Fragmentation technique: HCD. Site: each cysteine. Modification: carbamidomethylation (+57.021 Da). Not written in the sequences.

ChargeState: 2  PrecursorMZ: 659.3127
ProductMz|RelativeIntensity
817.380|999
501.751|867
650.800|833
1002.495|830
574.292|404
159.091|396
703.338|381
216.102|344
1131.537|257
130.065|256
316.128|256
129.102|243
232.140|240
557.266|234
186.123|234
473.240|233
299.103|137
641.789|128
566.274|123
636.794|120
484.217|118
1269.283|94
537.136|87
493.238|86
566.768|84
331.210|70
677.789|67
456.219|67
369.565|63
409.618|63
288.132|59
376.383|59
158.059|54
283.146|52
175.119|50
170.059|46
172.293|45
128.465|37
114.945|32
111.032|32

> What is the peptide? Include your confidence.
WEGKNENEVGR
Confidence: 99%

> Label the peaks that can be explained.
159.09 → immonium W
175.12 → y1
186.12 → int(GK)
232.14 → y2
288.13 → a2
316.13 → b2
331.21 → y3
473.24 → y8++
484.22 → b4-NH3
493.24 → y9-NH3++
501.75 → y9++
557.27 → y5-NH3
566.27 → y10++
574.29 → y5
650.80 → parent-NH3++
703.34 → y6
817.38 → y7
1002.50 → y9
1131.54 → y10

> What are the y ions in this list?
y1, y2, y3, y5, y6, y7, y8, y9 and y10.